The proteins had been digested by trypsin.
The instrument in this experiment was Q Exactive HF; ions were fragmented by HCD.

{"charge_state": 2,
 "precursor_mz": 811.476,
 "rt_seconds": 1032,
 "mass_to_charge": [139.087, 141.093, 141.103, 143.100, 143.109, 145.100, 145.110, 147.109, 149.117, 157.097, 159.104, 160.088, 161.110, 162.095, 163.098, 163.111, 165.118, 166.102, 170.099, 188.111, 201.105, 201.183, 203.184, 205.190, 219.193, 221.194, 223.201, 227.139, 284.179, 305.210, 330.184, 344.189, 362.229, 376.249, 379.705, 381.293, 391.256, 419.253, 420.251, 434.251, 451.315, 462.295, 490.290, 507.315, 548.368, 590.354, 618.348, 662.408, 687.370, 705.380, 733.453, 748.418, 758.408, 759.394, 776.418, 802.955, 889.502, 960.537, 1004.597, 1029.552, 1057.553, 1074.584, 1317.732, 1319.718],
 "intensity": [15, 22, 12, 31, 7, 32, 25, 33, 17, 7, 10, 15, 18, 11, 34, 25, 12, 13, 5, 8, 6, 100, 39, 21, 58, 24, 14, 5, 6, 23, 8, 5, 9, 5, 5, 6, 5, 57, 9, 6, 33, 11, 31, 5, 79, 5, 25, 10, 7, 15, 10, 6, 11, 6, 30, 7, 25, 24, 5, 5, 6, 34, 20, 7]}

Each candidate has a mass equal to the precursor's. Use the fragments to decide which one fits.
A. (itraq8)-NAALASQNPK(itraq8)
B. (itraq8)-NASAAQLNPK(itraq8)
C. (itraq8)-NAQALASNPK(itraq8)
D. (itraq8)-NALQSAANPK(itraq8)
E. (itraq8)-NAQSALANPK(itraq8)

(E)

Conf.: 99%
Identified fragments: [(305.210, "cleaved tag"), (391.256, "a1"), (419.253, "b1"), (451.315, "y1"), (462.295, "a2"), (490.290, "b2"), (548.368, "y2"), (590.354, "a3"), (618.348, "b3"), (662.408, "y3"), (687.370, "b4-H2O"), (705.380, "b4"), (733.453, "y4"), (748.418, "a5"), (758.408, "b5-H2O"), (759.394, "b5-NH3"), (776.418, "b5"), (802.955, "precursor-NH3^2"), (889.502, "b6"), (960.537, "b7"), (1004.597, "y7"), (1057.553, "b8-NH3"), (1074.584, "b8")]